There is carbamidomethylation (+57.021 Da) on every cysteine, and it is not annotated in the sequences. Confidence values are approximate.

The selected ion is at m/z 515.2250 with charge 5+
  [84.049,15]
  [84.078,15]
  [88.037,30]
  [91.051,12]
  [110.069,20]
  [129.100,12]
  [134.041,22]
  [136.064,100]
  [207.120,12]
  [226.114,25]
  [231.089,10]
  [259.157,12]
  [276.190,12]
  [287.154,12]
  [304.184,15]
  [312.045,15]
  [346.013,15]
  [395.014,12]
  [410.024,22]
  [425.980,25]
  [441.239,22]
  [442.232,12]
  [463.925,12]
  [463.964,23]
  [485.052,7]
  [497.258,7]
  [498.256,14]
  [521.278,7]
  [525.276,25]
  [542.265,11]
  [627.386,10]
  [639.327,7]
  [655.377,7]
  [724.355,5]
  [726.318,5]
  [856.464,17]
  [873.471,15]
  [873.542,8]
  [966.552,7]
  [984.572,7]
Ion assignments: 134.041 = y1 | 304.184 = b2 | 441.239 = b3 | 542.265 = b4 | 655.377 = b5 | 856.464 = b8 | 984.572 = b9 | 287.154 = b2-NH3 | 525.276 = b4-NH3 | 966.552 = b9-H2O | 276.190 = a2 | 627.386 = a5 | 110.069 = imm(H)
Best match: RFHTLSGGKPQM(+15.99)EGADDYTESDD (90%)
Modified residues: oxidation on M12
Theoretical neutral mass: 2571.0820 Da
Mass error: +2.6 ppm
Explained intensity: 29%
Bond coverage: 7 of 22
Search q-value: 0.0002
Measured neutral mass: 2571.089 Da
Order not shown by the fragments: R1-F2, S6-G8, P10-D22

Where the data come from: Digestion enzyme: trypsin.